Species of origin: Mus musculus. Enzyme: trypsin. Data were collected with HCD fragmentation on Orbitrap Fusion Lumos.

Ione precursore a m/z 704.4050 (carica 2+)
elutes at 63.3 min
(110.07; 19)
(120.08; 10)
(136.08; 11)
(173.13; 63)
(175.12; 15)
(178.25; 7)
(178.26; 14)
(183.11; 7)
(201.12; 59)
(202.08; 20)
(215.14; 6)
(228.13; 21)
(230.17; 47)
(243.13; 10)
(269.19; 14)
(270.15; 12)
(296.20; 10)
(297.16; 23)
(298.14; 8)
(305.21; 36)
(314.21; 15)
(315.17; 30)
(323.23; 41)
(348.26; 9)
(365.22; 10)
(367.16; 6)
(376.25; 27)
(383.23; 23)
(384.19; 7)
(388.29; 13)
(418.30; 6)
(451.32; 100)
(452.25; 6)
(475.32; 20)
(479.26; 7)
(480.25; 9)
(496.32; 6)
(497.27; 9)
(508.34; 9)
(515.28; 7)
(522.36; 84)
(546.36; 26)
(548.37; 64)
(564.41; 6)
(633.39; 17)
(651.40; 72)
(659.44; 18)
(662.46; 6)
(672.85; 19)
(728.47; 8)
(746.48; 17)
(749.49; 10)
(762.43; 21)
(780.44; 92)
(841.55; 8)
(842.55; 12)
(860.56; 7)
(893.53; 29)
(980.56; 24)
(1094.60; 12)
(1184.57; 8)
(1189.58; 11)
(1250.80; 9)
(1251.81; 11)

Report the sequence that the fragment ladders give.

The precursor has m/z 704.4050 and charge 2+, which gives a neutral mass of 1406.795 Da.

y series, read from the C-terminus, beginning at water plus a proton (19.018):
y1 451.32: +432.30 = K(+304.21)
y2 522.36: +71.04 = A
y3 651.40: +129.04 = E
y4 780.44: +129.04 = E
y5 893.53: +113.09 = L/I
y6 980.56: +87.03 = S
y7 1094.60: +114.04 = N
Spacing between the final y ion and MH+: 313.20 = an unread stretch

The b ladder begins at 1.007 (a proton) and is read from the N-terminus:
b2 201.12: +200.11 = a gap consistent with L/I + S, or T + V
b3 314.21: +113.09 = L/I
b5 515.28: +201.07 = a gap consistent with N + S

These steps get as far as <gap 200.11>LNSLEEAK(tmtpro), leaving the gaps open. Mass does not tell L from I, so L stands for either.

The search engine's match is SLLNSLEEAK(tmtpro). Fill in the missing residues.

200.11 = SL (calculated 200.116)
Its calculated mass is 1406.794 Da, and the precursor gives 1406.795.

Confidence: confident, 99%
Fragment assignments:
- 451.32: y1
- 522.36: y2
- 651.40: y3
- 780.44: y4
- 893.53: y5
- 980.56: y6
- 1094.60: y7
- 201.12: b2
- 314.21: b3
- 515.28: b5
- 633.39: y3-H2O
- 762.43: y4-H2O
- 183.11: b2-H2O
- 296.20: b3-H2O
- 497.27: b5-H2O
- 173.13: a2
- 202.08: internal NS
- 215.14: internal LE-CO
- 228.13: internal LN
- 243.13: internal LE
- 297.16: internal LNS-H2O
- 315.17: internal LNS
- 305.21: intact tag